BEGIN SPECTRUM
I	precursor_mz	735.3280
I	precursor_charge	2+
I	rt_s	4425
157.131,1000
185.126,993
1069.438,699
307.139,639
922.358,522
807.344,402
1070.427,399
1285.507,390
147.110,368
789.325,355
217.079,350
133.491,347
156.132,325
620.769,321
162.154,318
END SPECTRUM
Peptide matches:
  IASEFDEEELC(+57.02)K	probable
Mods: carbamidomethylation on C11
Theoretical neutral mass: 1468.6392 Da
Precursor mass error: +1.5 ppm
Cleavages seen: 5 of 11
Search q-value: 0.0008
Order taken from the database: I1-A2, S3-E4, F5-D6, E7-L10
Peak assignments: 147.110 = y1+ | 307.139 = y2+ | 807.344 = y6+ | 1069.438 = y8+ | 1285.507 = y10+ | 185.126 = b2+ | 157.131 = a2+ | 217.079 = int(SE)

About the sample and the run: Conditions of this sample: organism: Nicotiana benthamiana. Enzyme used for proteolysis: trypsin. Mass spectrometer Orbitrap Exploris 480, fragmentation HCD.